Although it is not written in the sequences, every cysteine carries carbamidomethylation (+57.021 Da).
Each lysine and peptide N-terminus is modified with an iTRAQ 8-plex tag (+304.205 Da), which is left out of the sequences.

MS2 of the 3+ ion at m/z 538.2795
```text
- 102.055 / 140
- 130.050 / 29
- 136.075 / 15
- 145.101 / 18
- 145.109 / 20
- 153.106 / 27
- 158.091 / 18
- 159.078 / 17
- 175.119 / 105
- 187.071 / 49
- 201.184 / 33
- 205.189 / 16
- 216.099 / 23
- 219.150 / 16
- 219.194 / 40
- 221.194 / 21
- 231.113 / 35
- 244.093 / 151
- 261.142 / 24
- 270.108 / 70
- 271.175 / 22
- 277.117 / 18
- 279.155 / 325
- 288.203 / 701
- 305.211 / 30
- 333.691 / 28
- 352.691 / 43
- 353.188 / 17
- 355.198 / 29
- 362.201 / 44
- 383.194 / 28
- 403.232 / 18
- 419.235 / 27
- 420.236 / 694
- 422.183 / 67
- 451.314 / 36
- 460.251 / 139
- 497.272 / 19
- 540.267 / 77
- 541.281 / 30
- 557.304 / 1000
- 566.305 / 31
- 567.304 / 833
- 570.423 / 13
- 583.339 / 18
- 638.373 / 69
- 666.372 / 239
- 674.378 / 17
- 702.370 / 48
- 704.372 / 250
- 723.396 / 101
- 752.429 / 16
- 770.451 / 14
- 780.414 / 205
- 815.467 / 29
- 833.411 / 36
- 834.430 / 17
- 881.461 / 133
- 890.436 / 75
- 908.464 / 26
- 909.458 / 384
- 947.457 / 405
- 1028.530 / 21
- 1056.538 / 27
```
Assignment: DFVGGEFPGDLR, 0.99
Modifications: only the fixed ones | Mass error: -2.0 ppm | Intensity explained: 88% | Bond coverage: 11 of 11 | From protein: Protein fucoxanthin chlorophyll a/c protein (Lhcf9, B7G955) | Order not shown by the fragments: none
Ions assigned: imm E at 102.055 | y1-17 at 158.091 | int GE-28 at 159.078 | y1 at 175.119 | int GE at 187.071 | int GGE at 244.093 | int PGD at 270.108 | y2-17 at 271.175 | int EF at 277.117 | y5^2+ at 279.155 | y2 at 288.203 | whole tag at 305.211 | y6^2+ at 352.691 | int PGDL at 383.194 | y3 at 403.232 | b1 at 420.236 | y4 at 460.251 | y5 at 557.304 | b2 at 567.304 | a3 at 638.373 | b3 at 666.372 | y6 at 704.372 | b4 at 723.396 | a5 at 752.429 | b5 at 780.414 | y7 at 833.411 | a6 at 881.461 | y8 at 890.436 | b6 at 909.458 | y9 at 947.457 | y10-18 at 1028.530 | b7 at 1056.538

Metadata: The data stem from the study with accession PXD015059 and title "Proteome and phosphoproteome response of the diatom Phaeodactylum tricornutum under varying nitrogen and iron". In terms of species, the sample is from Phaeodactylum tricornutum. Sample conditions: material: cells. Proteins were proteolysed with trypsin. MS used: LTQ Orbitrap Velos.